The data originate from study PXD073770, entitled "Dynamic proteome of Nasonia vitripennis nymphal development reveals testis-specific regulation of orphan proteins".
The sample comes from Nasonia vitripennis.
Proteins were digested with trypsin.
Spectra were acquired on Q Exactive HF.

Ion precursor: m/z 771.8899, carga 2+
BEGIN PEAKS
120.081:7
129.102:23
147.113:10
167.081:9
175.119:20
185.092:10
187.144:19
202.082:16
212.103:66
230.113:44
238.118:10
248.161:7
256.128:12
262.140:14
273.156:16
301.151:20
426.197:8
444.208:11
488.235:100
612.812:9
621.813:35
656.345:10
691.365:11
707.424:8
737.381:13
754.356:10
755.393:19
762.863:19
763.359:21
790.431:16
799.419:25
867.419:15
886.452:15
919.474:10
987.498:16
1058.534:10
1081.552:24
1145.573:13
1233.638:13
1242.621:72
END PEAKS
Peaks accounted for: 147.113 = y1 +K; 262.140 = y2 +D; 488.235 = y4 +PE; 799.419 = y7 +PTI; 886.452 = y8 +S; 987.498 = y9 +T; 1058.534 = y10 +A; 1145.573 = y11 +S; 1242.621 = y12 +P; 621.813 = y12^2; 230.113 = b3 +ASA; 301.151 = b4 +A; 129.102 = y1-H2O; 612.812 = y12-H2O^2; 212.103 = b3-H2O; 273.156 = a4; 167.081 = internal-PS-H2O; 185.092 = internal-PS; 238.118 = internal-APS-H2O; 256.128 = internal-APS; 444.208 = internal-PSATS
Candidates, best first:
* ASAAPSATSPTIPEDK [99%]
Modified residues: none
Calculated monoisotopic mass: 1541.7573 Da
Precursor mass error: +5.1 ppm
Explained intensity: 67%
Backbone bonds with an ion: 10 of 15
Residues the ladder does not order: A1-A3, P10-I12, P13-E14